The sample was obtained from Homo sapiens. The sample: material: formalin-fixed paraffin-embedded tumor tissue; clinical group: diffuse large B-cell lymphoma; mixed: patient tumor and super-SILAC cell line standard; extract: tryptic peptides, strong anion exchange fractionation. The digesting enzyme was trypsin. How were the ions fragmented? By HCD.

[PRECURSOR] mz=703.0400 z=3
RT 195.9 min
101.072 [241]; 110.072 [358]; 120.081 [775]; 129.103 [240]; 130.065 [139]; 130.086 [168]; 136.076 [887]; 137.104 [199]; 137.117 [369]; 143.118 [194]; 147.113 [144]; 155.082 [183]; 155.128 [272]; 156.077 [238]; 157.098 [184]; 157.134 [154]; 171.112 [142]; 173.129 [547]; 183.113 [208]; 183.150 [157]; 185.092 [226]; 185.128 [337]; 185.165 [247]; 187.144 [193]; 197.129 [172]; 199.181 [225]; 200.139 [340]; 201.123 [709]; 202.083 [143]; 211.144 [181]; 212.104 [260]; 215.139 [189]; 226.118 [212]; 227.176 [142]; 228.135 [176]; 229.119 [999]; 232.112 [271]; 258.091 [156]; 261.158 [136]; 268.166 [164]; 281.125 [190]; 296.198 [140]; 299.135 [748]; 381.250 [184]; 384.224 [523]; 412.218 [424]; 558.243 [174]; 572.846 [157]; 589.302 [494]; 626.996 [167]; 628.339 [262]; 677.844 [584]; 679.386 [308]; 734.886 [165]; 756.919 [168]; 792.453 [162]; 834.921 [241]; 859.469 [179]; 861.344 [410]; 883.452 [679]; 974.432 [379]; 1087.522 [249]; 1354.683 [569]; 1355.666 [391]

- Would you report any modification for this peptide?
  Yes. Modification list: carbamidomethylation on C17.

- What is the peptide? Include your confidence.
  #1 LDLPSNLPGLILSSEHC(cam)NK	0.90

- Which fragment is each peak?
  110.072	immonium H
129.103	y1-H2O
130.086	y1-NH3
147.113	y1
201.123	a2
229.119	b2
261.158	y2
268.166	internal LPG
281.125	internal PSN-H2O
299.135	internal PSN
381.250	internal LPGL
412.218	internal LPSN
558.243	y4
589.302	y16+++
626.996	y17+++
677.844	y12++
834.921	y15++
861.344	y7
883.452	y16++
974.432	y8
1087.522	y9
1354.683	y12